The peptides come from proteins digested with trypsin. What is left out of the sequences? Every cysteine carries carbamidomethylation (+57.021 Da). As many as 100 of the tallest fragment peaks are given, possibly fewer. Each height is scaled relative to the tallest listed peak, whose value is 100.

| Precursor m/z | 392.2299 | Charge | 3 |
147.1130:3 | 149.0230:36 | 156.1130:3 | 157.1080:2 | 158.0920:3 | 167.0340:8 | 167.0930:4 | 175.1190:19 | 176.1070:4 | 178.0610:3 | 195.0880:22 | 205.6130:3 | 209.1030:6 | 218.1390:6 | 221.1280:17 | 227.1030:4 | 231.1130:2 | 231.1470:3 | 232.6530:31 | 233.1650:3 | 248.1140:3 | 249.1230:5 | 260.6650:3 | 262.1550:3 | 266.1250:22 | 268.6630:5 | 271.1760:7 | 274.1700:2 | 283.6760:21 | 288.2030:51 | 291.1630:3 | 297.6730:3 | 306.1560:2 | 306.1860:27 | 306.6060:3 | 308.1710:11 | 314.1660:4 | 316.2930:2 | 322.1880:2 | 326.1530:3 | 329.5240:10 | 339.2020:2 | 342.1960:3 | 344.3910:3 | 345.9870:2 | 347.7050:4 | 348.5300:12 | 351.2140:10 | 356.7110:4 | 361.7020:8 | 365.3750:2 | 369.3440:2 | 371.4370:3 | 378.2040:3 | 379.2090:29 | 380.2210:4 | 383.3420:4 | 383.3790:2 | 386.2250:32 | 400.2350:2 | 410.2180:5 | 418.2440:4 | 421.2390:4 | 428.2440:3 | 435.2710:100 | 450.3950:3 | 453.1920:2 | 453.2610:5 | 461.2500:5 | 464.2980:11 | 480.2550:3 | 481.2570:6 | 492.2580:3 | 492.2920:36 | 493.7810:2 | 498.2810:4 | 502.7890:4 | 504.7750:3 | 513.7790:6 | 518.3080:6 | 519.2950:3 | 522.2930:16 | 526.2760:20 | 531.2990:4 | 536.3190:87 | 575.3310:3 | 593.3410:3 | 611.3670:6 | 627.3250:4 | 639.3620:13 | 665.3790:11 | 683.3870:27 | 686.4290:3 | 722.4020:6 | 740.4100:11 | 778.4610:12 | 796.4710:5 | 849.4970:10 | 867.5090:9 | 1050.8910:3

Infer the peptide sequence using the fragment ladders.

The precursor at m/z 392.2299, charge 3+, has a neutral mass of 1173.668 Da.

Beginning at water plus a proton (19.018), read the y ions from the C-terminus:
y1 175.1190: +156.1012 = R
y2 288.2030: +113.0840 = L/I
y3 435.2710: +147.0680 = F
y4 536.3190: +101.0480 = T
y5 683.3870: +147.0680 = F
y6 796.4710: +113.0840 = L/I
y7 867.5090: +71.0380 = A
Intact peptide (MH+) less the final y ion: 307.17 = a gap, not read here

b ladder, read from the N-terminal end, beginning with a proton (1.007):
b 308.1710: +307.1637 = a gap, not read here
b 379.2090: +71.0380 = A
b 492.2920: +113.0830 = L/I
b 639.3620: +147.0700 = F
b 740.4100: +101.0480 = T
Interval from the last b ion to the full peptide (MH+ less H2O): 416.25 = a gap, not read here

These singly charged ions give only part of the sequence: <gap 307.1637>ALFTFLR. L stands for leucine or isoleucine, which have the same mass.

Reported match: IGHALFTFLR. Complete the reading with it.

307.1637 Da is IGH, whose residues add up to 307.164.
Calculated mass 1173.666 Da; observed 1173.668 Da.

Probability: 0.99
Peak assignments: y3 435.2710 | y4 536.3190 | y2 288.2030 | b5 492.2920 | precursor-H2O^3 386.2250 | b4 379.2090 | y5 683.3870 | internal GHA 266.1250 | internal GH 195.0880 | y1 175.1190 | internal FT-CO 221.1280 | y9-H2O^2 522.2930 | b6 639.3620 | y6-H2O 778.4610 | y5-H2O 665.3790 | b7 740.4100 | a5 464.2980 | b3 308.1710 | a4 351.2140 | y7-H2O 849.4970 | y7 867.5090 | b7-H2O^2 361.7020 | y2-NH3 271.1760 | a6 611.3670 | internal HA 209.1030 | y4-H2O 518.3080 | b7-H2O 722.4020 | y3^2 218.1390 | internal FT 249.1230 | y4^2 268.6630 | y6 796.4710 | y8^2 502.7890 | y9^2 531.2990 | internal GH-CO 167.0930 | y3-NH3 418.2440 | y4-NH3 519.2950 | y1-NH3 158.0920 | y5^2 342.1960 | y1-H2O 157.1080 | internal HAL 322.1880 | y8-H2O^2 493.7810 | internal FT-H2O 231.1130